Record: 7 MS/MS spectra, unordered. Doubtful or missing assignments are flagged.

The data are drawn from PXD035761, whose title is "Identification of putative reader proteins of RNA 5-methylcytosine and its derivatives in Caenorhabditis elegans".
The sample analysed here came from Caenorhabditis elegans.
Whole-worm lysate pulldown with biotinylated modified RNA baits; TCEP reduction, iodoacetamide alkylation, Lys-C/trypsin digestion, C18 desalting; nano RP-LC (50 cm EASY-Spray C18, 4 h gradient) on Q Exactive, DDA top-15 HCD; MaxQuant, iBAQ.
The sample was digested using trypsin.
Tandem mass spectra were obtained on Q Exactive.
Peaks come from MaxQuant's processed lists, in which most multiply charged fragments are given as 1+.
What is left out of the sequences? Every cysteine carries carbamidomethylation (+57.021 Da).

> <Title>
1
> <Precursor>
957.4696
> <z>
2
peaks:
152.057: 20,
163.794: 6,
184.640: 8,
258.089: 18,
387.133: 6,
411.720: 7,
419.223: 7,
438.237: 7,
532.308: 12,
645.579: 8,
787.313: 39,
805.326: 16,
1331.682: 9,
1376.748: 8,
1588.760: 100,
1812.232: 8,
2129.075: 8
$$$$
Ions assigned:
y15 1588.76
int. PC 258.09
y5 532.31
y13 1331.68
y4 419.22
int. PCE 387.13
Rank 1: [-17.0265]-QTIPCEGTDLANVLNSAK, probability 60%
Precursor neutral mass: 1912.925 Da

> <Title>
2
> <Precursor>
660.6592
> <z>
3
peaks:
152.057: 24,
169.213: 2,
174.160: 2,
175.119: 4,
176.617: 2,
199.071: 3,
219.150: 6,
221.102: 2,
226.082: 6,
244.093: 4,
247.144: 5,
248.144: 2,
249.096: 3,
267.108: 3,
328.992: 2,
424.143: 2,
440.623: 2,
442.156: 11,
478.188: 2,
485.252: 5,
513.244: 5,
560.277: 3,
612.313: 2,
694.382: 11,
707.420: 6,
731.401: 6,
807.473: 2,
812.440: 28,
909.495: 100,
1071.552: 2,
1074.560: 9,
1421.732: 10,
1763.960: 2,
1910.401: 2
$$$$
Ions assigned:
y8 909.50
y7 812.44
b4-H2O 442.16
y12 1421.73
b2-H2O 226.08
int. VF-CO 219.15
int. FVEH 513.24
int. VF 247.14
y1 175.12
b2 244.09
int. EH 267.11
int. EH-H2O 249.10
Rank 1: ENTDVFVEHPPPWSAVR, probability 90%
Calculated mass: 1978.9537 Da | Precursor neutral mass: 1978.956 Da

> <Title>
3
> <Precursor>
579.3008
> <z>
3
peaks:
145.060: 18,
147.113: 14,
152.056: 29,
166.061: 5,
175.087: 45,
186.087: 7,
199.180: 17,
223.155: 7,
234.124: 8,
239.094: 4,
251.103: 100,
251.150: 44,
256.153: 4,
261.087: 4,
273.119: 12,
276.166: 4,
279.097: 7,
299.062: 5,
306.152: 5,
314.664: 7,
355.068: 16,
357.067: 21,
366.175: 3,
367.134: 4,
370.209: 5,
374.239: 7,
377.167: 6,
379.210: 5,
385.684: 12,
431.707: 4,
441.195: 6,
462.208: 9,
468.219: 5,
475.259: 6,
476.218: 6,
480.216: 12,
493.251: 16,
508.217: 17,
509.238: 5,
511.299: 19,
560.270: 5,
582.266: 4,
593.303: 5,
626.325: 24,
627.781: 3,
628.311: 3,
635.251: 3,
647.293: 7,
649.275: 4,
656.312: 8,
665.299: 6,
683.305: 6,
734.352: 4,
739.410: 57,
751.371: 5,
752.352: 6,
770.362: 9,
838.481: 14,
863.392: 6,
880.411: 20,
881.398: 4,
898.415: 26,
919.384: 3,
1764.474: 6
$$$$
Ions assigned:
y6 739.41
b2 251.15
b7 898.42
y5 626.33
b7-H2O 880.41
y4 511.30
b4 493.25
y7 838.48
y1 147.11
b6 2+ 385.68
b6 770.36
b5 656.31
a2 223.16
y3 374.24
b7-NH3 2+ 441.20
b6-NH3 2+ 377.17
y8-NH3 2+ 475.26
b6-H2O 752.35
b3 379.21
y6 2+ 370.21
int. DHN 367.13
y4 2+ 256.15
b7-NH3 881.40
int. IDH 366.18
Rank 1: LHQNYNQVIDHNLK, probability 99%
Calculated mass: 1734.8802 Da | Precursor neutral mass: 1734.881 Da

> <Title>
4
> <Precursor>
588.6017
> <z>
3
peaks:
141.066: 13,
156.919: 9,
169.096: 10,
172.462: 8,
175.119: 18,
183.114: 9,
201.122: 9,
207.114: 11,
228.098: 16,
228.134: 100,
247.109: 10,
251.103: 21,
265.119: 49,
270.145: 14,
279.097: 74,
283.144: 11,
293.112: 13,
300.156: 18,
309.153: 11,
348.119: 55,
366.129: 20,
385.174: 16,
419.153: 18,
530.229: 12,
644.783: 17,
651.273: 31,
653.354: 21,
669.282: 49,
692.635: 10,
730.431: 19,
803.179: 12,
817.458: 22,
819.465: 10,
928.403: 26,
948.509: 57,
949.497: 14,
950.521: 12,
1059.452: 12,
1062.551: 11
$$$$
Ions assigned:
a2 265.12
y7 928.40
y5 653.35
y1 175.12
b2 293.11
y8 1059.45
y8 2+ 530.23
Rank 1: EYLADLMDCPHIMR, probability 90%
Calculated mass: 1762.7841 Da | Precursor neutral mass: 1762.783 Da

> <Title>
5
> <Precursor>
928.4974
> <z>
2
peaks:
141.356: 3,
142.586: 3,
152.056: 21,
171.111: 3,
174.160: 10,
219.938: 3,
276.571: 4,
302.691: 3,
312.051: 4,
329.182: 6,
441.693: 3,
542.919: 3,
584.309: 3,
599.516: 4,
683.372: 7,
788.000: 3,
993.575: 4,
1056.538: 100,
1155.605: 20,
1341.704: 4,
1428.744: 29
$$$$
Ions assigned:
y9 1056.54
y13 1428.74
y10 1155.61
b8-H2O 683.37
b4 329.18
y12 1341.70
b2 171.11
Rank 1: AVGTVSSVVPQESLAQQR, probability 90%
Calculated mass: 1854.9799 Da | Precursor neutral mass: 1854.980 Da

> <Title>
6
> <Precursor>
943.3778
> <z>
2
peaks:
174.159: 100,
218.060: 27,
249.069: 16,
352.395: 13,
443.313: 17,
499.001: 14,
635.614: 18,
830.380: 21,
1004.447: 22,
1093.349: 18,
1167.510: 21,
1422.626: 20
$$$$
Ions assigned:
b2 218.06
y8 1004.45
y6 830.38
y9 1167.51
y12 1422.63
Rank 1: GCMDPSAYSSPEDWQR, probability 90%
Calculated mass: 1884.7407 Da | Precursor neutral mass: 1884.741 Da

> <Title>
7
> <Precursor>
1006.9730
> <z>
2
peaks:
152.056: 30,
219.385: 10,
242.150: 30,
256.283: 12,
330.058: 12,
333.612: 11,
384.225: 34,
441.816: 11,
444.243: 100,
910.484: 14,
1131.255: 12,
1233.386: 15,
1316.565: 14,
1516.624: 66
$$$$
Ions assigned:
y4 444.24
y13 1516.62
b4 384.23
int. LQ 242.15
y11 1316.57
Rank 1: AALQIAEQQNEDEEPAEK, probability 60%
Precursor neutral mass: 2011.931 Da